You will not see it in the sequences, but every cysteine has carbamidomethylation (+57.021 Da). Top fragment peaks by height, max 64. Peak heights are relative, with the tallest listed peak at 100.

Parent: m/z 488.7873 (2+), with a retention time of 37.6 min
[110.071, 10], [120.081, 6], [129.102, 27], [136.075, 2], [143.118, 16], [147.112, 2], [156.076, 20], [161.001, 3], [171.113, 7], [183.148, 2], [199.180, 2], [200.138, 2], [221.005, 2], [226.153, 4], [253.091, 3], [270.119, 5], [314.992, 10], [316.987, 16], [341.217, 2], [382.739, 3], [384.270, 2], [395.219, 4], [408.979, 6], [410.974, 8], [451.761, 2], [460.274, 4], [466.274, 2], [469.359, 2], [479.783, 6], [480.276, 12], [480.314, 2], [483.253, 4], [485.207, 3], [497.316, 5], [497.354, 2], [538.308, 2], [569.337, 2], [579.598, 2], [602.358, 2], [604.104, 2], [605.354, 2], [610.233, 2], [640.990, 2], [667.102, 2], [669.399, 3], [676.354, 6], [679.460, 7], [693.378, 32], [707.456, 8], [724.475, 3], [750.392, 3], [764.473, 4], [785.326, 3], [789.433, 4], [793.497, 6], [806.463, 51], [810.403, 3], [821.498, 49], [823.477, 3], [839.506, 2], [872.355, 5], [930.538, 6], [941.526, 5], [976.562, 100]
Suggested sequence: GLLGRPINH [firm, 99%]
Modified residues: none
Elemental formula: C43H73N15O11
Calculated mass: 975.5614 Da
Precursor mass error: -1.4 ppm
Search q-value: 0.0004
Organism: Homo sapiens
Order not shown by the fragments: P6-I7
Ions assigned:
[110.071, 10] [Imm-H], [120.081, 6] [n/a], [129.102, 27] [n/a], [136.075, 2] [n/a], [143.118, 16] [a2+], [147.112, 2] [n/a], [156.076, 20] [y1+], [161.001, 3] [n/a], [171.113, 7] [b2+], [183.148, 2] [n/a], [199.180, 2] [n/a], [200.138, 2] [n/a], [221.005, 2] [n/a], [226.153, 4] [n/a], [253.091, 3] [y2-NH3+], [270.119, 5] [y2+], [314.992, 10] [n/a], [316.987, 16] [n/a], [341.217, 2] [b4+], [382.739, 3] [n/a], [384.270, 2] [n/a], [395.219, 4] [y7-NH3++], [408.979, 6] [n/a], [410.974, 8] [n/a], [451.761, 2] [y8-NH3++], [460.274, 4] [y8++], [466.274, 2] [n/a], [469.359, 2] [n/a], [479.783, 6] [precursor-H2O++], [480.276, 12] [precursor-NH3++], [480.314, 2] [n/a], [483.253, 4] [n/a], [485.207, 3] [n/a], [497.316, 5] [b5+], [497.354, 2] [n/a], [538.308, 2] [n/a], [569.337, 2] [n/a], [579.598, 2] [n/a], [602.358, 2] [n/a], [604.104, 2] [n/a], [605.354, 2] [n/a], [610.233, 2] [n/a], [640.990, 2] [n/a], [667.102, 2] [n/a], [669.399, 3] [n/a], [676.354, 6] [y6-NH3+], [679.460, 7] [a7+], [693.378, 32] [y6+], [707.456, 8] [b7+], [724.475, 3] [n/a], [750.392, 3] [n/a], [764.473, 4] [n/a], [785.326, 3] [n/a], [789.433, 4] [y7-NH3+], [793.497, 6] [n/a], [806.463, 51] [y7+], [810.403, 3] [n/a], [821.498, 49] [b8+], [823.477, 3] [n/a], [839.506, 2] [n/a], [872.355, 5] [n/a], [930.538, 6] [n/a], [941.526, 5] [n/a], [976.562, 100] [precursor+]

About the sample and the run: Organism of origin: Homo sapiens. Digestion: none; peptides measured without protease treatment. Measured on Orbitrap Fusion Lumos.